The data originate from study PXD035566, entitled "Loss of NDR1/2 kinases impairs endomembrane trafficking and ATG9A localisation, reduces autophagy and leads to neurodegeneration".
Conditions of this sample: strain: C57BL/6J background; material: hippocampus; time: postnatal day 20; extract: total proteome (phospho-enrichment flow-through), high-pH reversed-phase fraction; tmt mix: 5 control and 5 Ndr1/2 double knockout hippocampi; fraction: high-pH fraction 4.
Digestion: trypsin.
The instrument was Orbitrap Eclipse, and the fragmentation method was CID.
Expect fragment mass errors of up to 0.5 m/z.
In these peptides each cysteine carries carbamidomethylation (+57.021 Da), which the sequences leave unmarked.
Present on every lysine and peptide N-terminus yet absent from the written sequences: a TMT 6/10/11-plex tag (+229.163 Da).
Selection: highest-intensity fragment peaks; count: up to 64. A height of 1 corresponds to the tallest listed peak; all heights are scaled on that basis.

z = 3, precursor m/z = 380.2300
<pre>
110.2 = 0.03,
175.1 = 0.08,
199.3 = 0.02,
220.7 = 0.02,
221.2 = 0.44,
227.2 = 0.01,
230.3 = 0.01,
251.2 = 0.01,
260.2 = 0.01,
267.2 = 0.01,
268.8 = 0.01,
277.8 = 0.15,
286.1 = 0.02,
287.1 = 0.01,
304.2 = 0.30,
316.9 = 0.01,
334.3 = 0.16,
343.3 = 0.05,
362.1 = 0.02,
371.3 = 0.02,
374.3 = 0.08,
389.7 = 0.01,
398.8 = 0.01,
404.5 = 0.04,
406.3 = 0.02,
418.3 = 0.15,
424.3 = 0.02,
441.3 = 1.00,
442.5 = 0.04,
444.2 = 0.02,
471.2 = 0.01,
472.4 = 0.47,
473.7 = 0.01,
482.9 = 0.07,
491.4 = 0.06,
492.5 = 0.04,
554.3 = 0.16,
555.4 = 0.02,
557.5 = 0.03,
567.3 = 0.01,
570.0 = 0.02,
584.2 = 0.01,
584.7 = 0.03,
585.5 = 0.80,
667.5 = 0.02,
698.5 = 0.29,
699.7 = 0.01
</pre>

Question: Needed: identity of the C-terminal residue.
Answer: Arginine, symbol R.

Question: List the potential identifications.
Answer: LELLHER, 0.99

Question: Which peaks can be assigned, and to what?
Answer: immonium H (110.2), y1 (175.1), y3^2+ (221.2), y4^2+ (277.8), y2 (304.2), y5^2+ (334.3), b1 (343.3), precursor-H2O^3+ (374.3), b5^2+ (418.3), y3 (441.3), b2 (472.4), b6^2+ (482.9), y4 (554.3), y4 M+1 (555.4), a3 (557.5), b3 (585.5), b4 (698.5)

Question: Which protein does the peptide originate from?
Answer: Girdin (Ccdc88a, Q5SNZ0), residues 1163 to 1169 (not unique: other genes encoding it, 1).

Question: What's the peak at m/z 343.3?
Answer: At m/z 343.3: b1, corresponding to the first residue (L), charge 1+.